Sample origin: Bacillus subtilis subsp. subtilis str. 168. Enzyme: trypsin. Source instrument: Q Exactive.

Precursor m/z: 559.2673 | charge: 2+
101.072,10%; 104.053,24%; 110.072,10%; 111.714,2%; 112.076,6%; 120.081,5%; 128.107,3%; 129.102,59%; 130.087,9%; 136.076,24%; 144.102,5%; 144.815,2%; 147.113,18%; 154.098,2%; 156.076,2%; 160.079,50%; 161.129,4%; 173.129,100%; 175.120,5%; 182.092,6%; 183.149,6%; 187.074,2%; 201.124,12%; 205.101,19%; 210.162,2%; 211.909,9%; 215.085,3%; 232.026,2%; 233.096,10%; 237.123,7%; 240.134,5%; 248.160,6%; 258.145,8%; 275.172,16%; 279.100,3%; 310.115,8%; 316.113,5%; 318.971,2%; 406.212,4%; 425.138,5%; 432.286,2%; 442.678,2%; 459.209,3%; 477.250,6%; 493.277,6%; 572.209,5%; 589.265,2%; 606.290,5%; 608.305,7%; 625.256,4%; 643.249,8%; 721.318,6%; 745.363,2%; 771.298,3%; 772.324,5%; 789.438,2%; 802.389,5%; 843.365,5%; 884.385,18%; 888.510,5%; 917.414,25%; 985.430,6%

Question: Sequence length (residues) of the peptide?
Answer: Its length is 10 residues.

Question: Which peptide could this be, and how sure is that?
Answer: TVDGHDFAQK
Confidence: 99%

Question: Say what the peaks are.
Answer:
| m/z | ion |
|---|---|
| 101.072 | imm(Q) |
| 110.072 | imm(H) |
| 120.081 | imm(F) |
| 129.102 | y1-H2O |
| 130.087 | y1-NH3 |
| 147.113 | y1 |
| 173.129 | a2 |
| 201.124 | b2 |
| 258.145 | y2-NH3 |
| 275.172 | y2 |
| 310.115 | int DGH |
| 459.209 | y8^2+ |
| 493.277 | y4 |
| 608.305 | y5 |
| 625.256 | b6 |
| 745.363 | y6 |
| 772.324 | b7 |
| 802.389 | y7 |
| 843.365 | b8 |
| 917.414 | y8 |

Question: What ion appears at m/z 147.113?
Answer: Identity of m/z 147.113: y1 - the last residue (K), charge 1+.

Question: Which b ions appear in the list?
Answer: b2, b6, b7 and b8.

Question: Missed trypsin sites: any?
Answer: No.